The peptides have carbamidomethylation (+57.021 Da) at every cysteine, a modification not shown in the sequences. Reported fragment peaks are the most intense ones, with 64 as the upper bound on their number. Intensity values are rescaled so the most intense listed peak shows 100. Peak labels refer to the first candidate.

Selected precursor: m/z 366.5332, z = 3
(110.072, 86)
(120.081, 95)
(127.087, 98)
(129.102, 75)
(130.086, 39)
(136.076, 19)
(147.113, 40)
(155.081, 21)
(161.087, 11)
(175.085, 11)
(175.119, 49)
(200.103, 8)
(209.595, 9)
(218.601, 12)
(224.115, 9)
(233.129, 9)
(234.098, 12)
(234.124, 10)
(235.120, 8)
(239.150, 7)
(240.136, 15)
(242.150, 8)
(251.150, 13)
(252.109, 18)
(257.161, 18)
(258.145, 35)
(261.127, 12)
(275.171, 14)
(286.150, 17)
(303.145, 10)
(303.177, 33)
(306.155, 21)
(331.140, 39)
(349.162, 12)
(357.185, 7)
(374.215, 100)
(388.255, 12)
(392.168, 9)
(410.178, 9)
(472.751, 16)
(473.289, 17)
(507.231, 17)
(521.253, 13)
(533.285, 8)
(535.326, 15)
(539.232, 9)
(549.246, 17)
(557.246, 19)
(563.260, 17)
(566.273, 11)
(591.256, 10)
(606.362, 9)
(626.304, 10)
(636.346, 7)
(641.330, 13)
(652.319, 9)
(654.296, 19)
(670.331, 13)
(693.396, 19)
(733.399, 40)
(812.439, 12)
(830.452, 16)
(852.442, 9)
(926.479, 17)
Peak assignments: 110.072 immonium H, 136.076 immonium Y, 175.119 y1, 286.150 y2-17, 303.177 y2, 357.185 y3-17, 374.215 y3, 636.346 y5, 733.399 y6
Likeliest peptide: NLHPYVAQR
P(correct): 0.99
Formula: C49H76N16O13
Bond coverage: 5 of 8
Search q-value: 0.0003
Stretches of unproven order: N1-H3, Y5-V6

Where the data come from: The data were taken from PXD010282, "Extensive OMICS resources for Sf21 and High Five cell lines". Species listed for the study: Spodoptera frugiperda and Trichoplusia ni. The sample: strain: Sf21; material: cells; extract: tryptic peptides, high pH reversed-phase prefractionated; method: MaxQuant Andromeda peak list, HCD FTMS. Enzyme used for proteolysis: trypsin. Fragment peaks have been charge-reduced to 1+ wherever their charge could be determined.